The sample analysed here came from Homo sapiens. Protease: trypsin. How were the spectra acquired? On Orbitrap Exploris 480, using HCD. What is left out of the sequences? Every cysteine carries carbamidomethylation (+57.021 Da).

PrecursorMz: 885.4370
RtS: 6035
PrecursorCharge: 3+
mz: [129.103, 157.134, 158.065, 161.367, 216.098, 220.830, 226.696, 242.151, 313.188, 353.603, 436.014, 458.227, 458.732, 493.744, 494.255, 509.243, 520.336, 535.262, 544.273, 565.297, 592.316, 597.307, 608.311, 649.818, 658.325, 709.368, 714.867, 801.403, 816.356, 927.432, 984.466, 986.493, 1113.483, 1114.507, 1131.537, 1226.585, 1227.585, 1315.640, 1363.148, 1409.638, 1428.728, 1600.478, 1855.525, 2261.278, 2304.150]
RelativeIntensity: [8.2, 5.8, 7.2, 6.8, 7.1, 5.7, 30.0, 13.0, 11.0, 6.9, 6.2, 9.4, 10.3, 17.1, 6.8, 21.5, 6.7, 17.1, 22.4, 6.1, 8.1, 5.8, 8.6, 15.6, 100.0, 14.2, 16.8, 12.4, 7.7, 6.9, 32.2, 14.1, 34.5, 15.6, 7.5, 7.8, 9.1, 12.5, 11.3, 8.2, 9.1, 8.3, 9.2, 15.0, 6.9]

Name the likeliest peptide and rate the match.
ALNEHHVNATLDLIEGSMTVCTTK - 99%

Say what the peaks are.
| m/z | ion |
|---|---|
| 129.103 | y1-H2O |
| 157.134 | a2 |
| 458.227 | b8++ |
| 458.732 | b8++ 13C |
| 493.744 | b9++ |
| 509.243 | y4 |
| 535.262 | b10-H2O++ |
| 544.273 | b10++ |
| 608.311 | y5 |
| 649.818 | b12-NH3++ |
| 658.325 | b12++ |
| 709.368 | y6 |
| 714.867 | b13++ |
| 801.403 | b7 |
| 927.432 | y8 |
| 984.466 | y9 |
| 986.493 | b9 |
| 1113.483 | y10 |
| 1226.585 | y11 |
| 1227.585 | y11 13C |
| 1315.640 | b12 |
| 1428.728 | b13 |

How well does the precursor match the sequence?
The m/z calculates to 885.4353, so the error is +2.0 ppm.